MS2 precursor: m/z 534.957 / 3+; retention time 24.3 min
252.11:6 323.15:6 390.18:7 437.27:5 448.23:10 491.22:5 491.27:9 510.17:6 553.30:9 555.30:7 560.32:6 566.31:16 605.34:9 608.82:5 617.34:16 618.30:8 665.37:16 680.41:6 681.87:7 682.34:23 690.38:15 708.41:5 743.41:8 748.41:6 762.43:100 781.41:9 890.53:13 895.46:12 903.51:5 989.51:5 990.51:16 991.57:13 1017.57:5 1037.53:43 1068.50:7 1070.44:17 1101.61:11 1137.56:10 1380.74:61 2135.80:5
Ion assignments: 448.23 is y7²⁺, 553.30 is y4, 555.30 is y9²⁺, 680.41 is a6, 682.34 is y5, 708.41 is b6, 781.41 is y6, 895.46 is y7, 903.51 is b8-H2O
Putative peptide: HKLDITNVEDYKK (very likely)
PTMs: none
Chemical formula: C71H115N19O23
Calculated monoisotopic mass: 1601.8413 Da
Intensity explained: 16%
Cleavages seen: 5 of 12
Neutral mass: 1601.849 Da
Order taken from the database: H1-D4, I5-T6, D10-K13

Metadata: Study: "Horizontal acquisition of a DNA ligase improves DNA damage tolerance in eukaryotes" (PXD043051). The sample comes from Adineta vaga. Experimental condition: material: whole animal soluble protein extract. Proteolysis was carried out with trypsin. Data acquired on timsTOF Pro.